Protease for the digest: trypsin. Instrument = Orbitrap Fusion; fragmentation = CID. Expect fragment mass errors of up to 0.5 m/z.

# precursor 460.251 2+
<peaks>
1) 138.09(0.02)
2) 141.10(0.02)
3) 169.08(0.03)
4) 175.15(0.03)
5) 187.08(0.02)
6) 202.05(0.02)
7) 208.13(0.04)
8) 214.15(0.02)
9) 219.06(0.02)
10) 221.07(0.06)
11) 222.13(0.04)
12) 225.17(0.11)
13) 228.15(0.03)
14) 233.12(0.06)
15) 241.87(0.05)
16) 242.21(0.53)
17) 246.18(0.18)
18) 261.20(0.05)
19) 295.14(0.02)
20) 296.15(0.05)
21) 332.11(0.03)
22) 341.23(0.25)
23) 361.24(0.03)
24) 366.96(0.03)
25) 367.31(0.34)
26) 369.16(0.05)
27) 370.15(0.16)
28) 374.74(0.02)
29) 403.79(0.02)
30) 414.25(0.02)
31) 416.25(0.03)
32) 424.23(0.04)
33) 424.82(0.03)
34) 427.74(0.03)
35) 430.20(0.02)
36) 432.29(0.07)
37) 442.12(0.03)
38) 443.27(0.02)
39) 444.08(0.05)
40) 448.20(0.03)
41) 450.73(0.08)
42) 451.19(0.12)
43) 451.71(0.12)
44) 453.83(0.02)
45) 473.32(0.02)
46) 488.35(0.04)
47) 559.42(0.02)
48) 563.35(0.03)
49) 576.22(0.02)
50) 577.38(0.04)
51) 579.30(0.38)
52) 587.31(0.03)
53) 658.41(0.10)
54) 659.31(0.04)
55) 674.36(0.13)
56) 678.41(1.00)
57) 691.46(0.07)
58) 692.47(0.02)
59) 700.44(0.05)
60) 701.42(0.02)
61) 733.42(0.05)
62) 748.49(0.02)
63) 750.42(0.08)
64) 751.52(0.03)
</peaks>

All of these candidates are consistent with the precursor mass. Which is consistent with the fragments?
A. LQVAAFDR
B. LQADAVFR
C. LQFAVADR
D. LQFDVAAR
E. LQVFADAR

Final answer: E, LQVFADAR.

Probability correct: 99%
Peak assignments: 678.41 [y6+], 242.21 [b2+], 579.30 [y5+], 341.23 [b3+], 246.18 [y2+], 674.36 [b6+], 451.19 [p-H2O++], 225.17 [b2-NH3+], 432.29 [y4+], 488.35 [b4+], 228.15 [y2-H2O+], 361.24 [y3+], 175.15 [y1+]